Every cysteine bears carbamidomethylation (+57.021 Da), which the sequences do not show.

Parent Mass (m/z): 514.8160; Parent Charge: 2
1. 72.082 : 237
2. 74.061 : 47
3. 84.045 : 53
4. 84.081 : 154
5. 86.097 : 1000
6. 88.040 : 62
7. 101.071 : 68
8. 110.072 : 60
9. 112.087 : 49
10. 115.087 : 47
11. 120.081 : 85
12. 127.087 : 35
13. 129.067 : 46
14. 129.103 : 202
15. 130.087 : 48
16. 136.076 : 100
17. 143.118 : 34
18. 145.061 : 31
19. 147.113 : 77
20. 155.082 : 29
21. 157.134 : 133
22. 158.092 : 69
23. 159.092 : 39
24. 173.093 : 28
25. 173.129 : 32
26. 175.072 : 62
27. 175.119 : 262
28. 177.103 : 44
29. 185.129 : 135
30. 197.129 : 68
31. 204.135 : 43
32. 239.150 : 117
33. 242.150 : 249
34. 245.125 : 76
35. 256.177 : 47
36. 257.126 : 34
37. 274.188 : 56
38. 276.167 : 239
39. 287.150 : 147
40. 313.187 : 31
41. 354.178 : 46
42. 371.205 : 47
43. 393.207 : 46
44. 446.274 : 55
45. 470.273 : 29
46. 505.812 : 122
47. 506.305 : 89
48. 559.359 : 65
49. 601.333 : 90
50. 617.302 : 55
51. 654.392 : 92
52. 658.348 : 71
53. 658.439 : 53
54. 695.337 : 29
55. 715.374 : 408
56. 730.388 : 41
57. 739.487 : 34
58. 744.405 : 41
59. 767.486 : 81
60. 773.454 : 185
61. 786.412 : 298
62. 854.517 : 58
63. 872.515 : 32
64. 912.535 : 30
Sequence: VRDVIALSR [99%]
Modified residues: none
Formula: C44H81N15O13
Monoisotopic mass: 1027.6138 Da
Precursor mass error: +3.5 ppm
Explained intensity: 48%
Bonds covered: 7 of 8
Residues whose order the peaks leave open: V1-R2
Assignments:
72.082: immonium V
86.097: immonium L/I
88.040: immonium D
112.087: immonium R-NH3
157.134: int. IA-CO
158.092: y1-NH3
175.119: y1
185.129: int. IA
239.150: b2-NH3
245.125: y2-NH3
256.177: b2
354.178: b3-NH3
371.205: b3
446.274: y4
470.273: b4
505.812: parent-H2O(2+)
506.305: parent-NH3(2+)
559.359: y5
654.392: b6
739.487: a7
767.486: b7
773.454: y7
854.517: b8
912.535: y8-NH3

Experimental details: The sample material stems from Burkholderia sp. H5.7(2011). Sample details: strain: SRS-46; genome: SAMN08567954; material: cells; treatment: uranyl nitrate; dose: 1000 µM uranium; time: 1 day; medium: 4 M medium with 0.04% yeast extract. Digestion protease: trypsin. Analysis was carried out on Q Exactive.